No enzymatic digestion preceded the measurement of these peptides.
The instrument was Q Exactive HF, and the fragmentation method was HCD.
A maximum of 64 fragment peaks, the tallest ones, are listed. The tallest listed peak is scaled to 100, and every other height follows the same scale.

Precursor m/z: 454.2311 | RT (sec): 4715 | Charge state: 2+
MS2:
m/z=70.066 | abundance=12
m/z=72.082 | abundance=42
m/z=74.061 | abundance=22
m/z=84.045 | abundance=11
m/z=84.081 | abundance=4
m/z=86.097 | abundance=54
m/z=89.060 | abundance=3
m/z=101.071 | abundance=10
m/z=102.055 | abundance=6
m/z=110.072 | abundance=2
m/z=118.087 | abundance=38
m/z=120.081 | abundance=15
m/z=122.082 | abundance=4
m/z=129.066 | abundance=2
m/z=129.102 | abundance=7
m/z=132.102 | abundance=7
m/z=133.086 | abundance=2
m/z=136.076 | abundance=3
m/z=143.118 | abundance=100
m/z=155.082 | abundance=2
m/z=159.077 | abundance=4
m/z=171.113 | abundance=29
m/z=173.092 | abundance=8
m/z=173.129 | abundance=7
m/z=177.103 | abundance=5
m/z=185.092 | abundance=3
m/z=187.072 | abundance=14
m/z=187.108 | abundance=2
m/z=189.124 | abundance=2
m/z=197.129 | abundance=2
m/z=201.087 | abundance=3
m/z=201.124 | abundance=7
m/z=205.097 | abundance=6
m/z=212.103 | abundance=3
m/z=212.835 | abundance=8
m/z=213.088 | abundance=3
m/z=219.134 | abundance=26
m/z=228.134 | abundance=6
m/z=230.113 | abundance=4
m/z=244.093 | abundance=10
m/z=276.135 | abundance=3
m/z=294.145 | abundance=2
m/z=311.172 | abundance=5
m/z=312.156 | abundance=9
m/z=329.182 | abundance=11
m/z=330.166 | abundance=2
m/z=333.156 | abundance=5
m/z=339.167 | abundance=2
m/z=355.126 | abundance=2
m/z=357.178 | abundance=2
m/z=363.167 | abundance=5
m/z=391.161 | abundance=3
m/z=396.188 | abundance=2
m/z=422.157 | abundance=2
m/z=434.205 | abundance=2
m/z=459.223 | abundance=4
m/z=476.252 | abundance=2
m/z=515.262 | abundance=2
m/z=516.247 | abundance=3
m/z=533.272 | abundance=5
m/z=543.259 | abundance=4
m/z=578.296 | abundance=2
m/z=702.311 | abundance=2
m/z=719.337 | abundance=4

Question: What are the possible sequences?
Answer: GLGEGFQTV
Assignment confidence: confident

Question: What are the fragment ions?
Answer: y1 = 118.09, y2 = 219.13, b2 = 171.11, b3 = 228.13, b4 = 357.18, y2-H2O = 201.12, y3-H2O = 329.18, y3-NH3 = 330.17, y4-H2O = 476.25, y5-H2O = 533.27, y7-H2O = 719.34, b4-H2O = 339.17, b5-H2O = 396.19, b6-H2O = 543.26, a2 = 143.12, GE-CO internal = 159.08, GF-CO internal = 177.10, GE internal = 187.07, GF internal = 205.10, QT-H2O internal = 212.10, QT internal = 230.11, GEG internal = 244.09, FQ internal = 276.14, GFQ internal = 333.16, GEGF internal = 391.16, GFQT internal = 434.21, immonium V = 72.08, immonium T = 74.06, immonium E-H2O = 84.05, immonium L/I = 86.10, immonium Q = 101.07, immonium E = 102.06, immonium F = 120.08

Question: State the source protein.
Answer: Autophagy-related protein 13 (ATG13, O75143), residues 163 to 171.

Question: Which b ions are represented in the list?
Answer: b2, b3 and b4.

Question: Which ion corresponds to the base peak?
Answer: The signal at m/z 143.118 corresponds to a2, namely the first 2 residues (GL), charge 1+, minus CO.